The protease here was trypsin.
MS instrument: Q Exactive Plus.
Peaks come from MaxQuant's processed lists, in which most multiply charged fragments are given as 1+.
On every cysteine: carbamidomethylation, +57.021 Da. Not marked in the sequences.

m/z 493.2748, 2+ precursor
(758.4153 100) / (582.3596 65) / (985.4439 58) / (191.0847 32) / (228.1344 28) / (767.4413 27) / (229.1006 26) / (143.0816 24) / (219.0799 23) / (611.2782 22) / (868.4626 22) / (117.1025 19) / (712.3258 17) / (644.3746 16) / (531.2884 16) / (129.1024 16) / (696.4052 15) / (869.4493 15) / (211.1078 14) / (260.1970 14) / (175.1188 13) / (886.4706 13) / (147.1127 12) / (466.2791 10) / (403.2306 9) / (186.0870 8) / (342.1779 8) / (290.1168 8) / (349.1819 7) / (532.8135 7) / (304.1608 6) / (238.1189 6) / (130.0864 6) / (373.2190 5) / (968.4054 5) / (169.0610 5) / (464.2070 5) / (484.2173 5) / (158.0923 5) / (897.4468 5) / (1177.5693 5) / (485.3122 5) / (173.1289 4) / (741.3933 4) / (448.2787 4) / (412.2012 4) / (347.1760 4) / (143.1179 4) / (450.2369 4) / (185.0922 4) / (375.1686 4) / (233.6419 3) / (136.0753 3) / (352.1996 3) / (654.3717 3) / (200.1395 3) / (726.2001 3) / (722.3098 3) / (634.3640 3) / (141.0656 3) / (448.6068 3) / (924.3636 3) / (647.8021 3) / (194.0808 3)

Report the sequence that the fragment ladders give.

The precursor m/z of 493.2748 at charge 2+ translates to a neutral mass of 984.535 Da.

y series, C-terminal end first, starting from the mass of water plus a proton (19.018):
y1 175.1188: +156.1010 = R
y2 304.1608: +129.0420 = E
y3 403.2306: +99.0698 = V
y4 531.2884: +128.0578 = Q
y5 644.3746: +113.0862 = L/I
y6 758.4153: +114.0407 = N
y7 886.4706: +128.0553 = Q
How far from the last y ion to MH+? 99.07 = V

b ladder from the N-terminus, baseline proton = 1.007:
b2 228.1344: +227.1271 = a gap that could be A + R, or L/I + N, or Q + V
b3 342.1779: +114.0435 = N

Sequence matched: VQNLQVER (theoretical mass 984.535 Da). The mass differences alone cannot distinguish L from I.

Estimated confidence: firm
Fragment annotation:
158.09 → y1-NH3
175.12 → y1
200.14 → a2
211.11 → b2-NH3
228.13 → b2
304.16 → y2
342.18 → b3
403.23 → y3
531.29 → y4
644.37 → y5
741.39 → y6-NH3
758.42 → y6
868.46 → y7-H2O
869.45 → y7-NH3
886.47 → y7